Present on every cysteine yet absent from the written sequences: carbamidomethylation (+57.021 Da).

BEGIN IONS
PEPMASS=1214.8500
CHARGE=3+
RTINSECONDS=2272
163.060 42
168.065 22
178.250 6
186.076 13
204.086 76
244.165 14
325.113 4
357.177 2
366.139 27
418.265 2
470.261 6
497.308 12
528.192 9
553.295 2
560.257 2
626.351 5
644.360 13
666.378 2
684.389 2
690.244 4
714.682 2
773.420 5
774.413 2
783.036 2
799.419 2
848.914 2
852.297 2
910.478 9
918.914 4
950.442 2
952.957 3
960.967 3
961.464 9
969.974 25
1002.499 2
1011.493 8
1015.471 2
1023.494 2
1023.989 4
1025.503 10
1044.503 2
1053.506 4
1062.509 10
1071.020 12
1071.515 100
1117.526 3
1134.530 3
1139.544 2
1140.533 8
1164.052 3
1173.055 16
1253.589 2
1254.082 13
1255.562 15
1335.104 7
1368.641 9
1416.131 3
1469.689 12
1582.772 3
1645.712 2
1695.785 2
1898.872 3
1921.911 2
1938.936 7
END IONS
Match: LEN[+1702.5813]LTLDDNHFEGPVPK via the M+2 peak, 0.90
Molecular formula: C150H238N24O79; Calculated monoisotopic mass: 3639.5344 Da; Explained intensity: 55%; Bonds covered: 9 of 16; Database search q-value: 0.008; Neutral mass: 3641.528 Da (M+2 peak)
Peak annotations: 168.065: oxonium HexNAc-2H2O, 186.076: oxonium HexNAc-H2O, 204.086: oxonium HexNAc, 244.165: y2, 357.177: b3, 366.139: oxonium HexHexNAc, 470.261: b4, 497.308: y5, 528.192: oxonium Hex2HexNAc, 553.295: b5-H2O, 626.351: y6, 666.378: b6-H2O, 684.389: b6, 773.420: y7, 799.419: b7, 910.478: y8, 1071.020: Y1++, 1071.515: Y1++ isotope, 1139.544: y10, 1253.589: Y3++, 1254.082: Y3++ isotope

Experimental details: The sample material stems from Arabidopsis thaliana. Conditions of this sample: material: seedlings, MIK2-HA gel band; genotype: 35S::MIK2-HA overexpression; time: 2 weeks; medium: 1/2 MS plates; extract: anti-HA immunoprecipitation, in-gel trypsin digest. Protease: trypsin. Instrument: Orbitrap Fusion Lumos; fragmentation: HCD.